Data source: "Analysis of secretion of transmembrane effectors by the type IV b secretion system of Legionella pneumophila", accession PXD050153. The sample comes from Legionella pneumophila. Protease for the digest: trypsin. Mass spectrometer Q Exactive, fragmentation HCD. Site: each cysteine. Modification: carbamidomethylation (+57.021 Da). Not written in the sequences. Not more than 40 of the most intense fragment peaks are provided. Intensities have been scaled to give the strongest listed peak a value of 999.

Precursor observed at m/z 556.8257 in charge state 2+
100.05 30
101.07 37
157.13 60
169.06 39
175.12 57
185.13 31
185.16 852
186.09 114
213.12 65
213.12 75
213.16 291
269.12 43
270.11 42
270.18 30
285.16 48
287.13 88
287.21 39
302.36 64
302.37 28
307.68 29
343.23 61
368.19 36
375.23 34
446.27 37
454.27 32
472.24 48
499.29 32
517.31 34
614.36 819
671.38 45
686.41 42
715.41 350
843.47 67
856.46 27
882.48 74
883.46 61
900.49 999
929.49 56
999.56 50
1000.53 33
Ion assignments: 175.12 (y1 +R), 375.23 (y3 +SL), 446.27 (y4 +A), 517.31 (y5 +A), 614.36 (y6 +P), 307.68 (y6²⁺), 715.41 (y7 +T), 843.47 (y8 +Q), 900.49 (y9 +G), 999.56 (y10 +V), 213.16 (b2 +LV), 270.18 (b3 +G), 499.29 (b5 +QT), 882.48 (y9-H2O), 883.46 (y9-NH3), 185.16 (a2), 186.09 (int(GQ)), 269.12 (int(GQT-H2O)), 285.16 (int(VGQ)), 287.13 (int(GQT)), 101.07 (imm Q)
Rank 1: LVGQTPAASLR, probability 0.99
Modifications: none | Molecular formula: C48H85N15O15 | Calculated mass: 1111.6350 Da | Precursor error: +1.7 ppm | Intensity explained: 83% | Bond coverage: 9 of 10 | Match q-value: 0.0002 | Observed mass: 1111.637 Da | Cleavage: one end was not made by the enzyme | Order not shown by the fragments: S9-L10